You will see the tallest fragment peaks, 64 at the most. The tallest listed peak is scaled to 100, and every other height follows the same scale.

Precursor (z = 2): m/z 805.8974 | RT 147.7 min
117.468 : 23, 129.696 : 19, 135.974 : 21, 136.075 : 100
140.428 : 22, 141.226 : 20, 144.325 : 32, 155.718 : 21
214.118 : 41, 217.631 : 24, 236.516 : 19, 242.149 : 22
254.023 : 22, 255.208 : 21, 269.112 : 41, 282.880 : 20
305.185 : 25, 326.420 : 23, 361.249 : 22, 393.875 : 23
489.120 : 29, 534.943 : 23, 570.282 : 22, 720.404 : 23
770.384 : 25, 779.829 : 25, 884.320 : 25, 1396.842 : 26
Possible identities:
1. VNVQEWLQLTMYS [highly likely, 90%]
Modifications: none
Formula: C73H111N17O22S
Calculated monoisotopic mass: 1609.7810 Da
Mass error: -0.5 ppm
Cleavages seen: 3 of 12
Source protein: Calpain small 1a (capns1a, U5YQT2)
Organism: Sparus aurata
Interpreted peaks: [(136.08, "imm(Y)"), (214.12, "b2"), (269.11, "y2"), (570.28, "b5")]

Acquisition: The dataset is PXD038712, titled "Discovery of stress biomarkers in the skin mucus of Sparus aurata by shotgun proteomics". The sample derives from Sparus aurata. Recorded for this sample: material: skin mucus; treatment: hypoxia. The digest was prepared with trypsin. The mass spectrometer was Q Exactive.